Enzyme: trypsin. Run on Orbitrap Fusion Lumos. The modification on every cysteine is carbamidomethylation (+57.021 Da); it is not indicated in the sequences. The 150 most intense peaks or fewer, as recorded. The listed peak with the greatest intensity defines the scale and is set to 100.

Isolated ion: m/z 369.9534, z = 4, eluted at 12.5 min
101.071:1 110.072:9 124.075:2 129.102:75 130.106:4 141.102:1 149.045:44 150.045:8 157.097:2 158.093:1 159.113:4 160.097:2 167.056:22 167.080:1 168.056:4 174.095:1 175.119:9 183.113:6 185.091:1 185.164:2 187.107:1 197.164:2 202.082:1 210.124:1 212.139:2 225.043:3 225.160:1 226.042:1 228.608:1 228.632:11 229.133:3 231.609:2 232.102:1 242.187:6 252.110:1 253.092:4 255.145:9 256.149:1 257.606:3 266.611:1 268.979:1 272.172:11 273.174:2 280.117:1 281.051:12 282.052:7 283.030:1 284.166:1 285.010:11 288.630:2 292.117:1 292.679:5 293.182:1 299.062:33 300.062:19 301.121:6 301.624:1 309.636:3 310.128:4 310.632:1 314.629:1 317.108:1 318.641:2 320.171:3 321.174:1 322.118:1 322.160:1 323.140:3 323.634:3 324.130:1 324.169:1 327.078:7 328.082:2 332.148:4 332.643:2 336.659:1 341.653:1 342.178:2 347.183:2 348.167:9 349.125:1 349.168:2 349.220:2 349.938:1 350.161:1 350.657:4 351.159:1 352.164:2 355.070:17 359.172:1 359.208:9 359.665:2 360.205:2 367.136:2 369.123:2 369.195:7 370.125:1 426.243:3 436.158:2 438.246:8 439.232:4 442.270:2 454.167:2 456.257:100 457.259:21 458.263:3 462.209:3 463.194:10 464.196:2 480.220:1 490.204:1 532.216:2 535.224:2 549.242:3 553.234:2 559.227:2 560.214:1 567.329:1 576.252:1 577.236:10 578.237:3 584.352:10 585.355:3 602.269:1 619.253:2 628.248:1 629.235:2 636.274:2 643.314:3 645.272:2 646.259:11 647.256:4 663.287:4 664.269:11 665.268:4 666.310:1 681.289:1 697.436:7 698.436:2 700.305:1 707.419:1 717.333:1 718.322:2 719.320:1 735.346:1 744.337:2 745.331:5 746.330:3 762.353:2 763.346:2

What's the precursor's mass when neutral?
The expression (m/z − 1.00728) × 4 evaluates to 1475.784 Da.

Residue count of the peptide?
Length: 13 residues.

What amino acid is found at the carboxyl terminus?
Arginine, i.e. R.

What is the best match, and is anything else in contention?
1. QVHDNSVLKPSPR (prob. 99%)

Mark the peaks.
{"456.257": "y4", "457.259": "y4 isotope", "272.172": "y2", "228.632": "y4++", "664.269": "b6-NH3", "577.236": "b5-NH3", "584.352": "y5", "463.194": "b4-NH3", "110.072": "immonium H", "359.208": "y3", "175.119": "y1", "348.167": "b3-NH3", "255.145": "y2-NH3", "438.246": "y4-H2O", "697.436": "y6", "242.187": "int LK", "292.679": "y5++", "159.113": "int SV-CO", "332.148": "b6-H2O++", "253.092": "int HD", "663.287": "b6-H2O", "439.232": "y4-NH3", "665.268": "b6-NH3 isotope", "458.263": "y4 2nd isotope", "578.237": "b5-NH3 isotope", "585.355": "y5 isotope", "229.133": "y4++ isotope", "462.209": "b4-H2O", "698.436": "y6 isotope", "288.630": "b5-H2O++", "157.097": "int PS-CO", "342.178": "y3-NH3", "367.136": "int HDN", "464.196": "b4-NH3 isotope", "349.168": "b3-NH3 isotope", "347.183": "b3-H2O", "231.609": "b4-H2O++", "442.270": "y8++", "352.164": "int VHD", "762.353": "b7-H2O", "349.220": "y6++", "454.167": "int HDNS", "273.174": "y2 isotope", "187.107": "int SV", "681.289": "b6", "101.071": "a1", "480.220": "b4", "185.091": "int PS", "167.080": "int PS-H2O", "256.149": "y2-NH3 isotope", "210.124": "b2-H2O", "174.095": "b3-H2O++", "284.166": "y5-NH3++", "293.182": "y5++ isotope", "202.082": "int NS", "576.252": "b5-H2O", "158.093": "y1-NH3", "567.329": "y5-NH3", "317.108": "int DNS", "232.102": "b4-NH3++"}

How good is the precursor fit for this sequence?
The deviation from the calculated m/z of 369.9534 is 0.0 ppm.

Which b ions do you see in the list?
b4 and b6.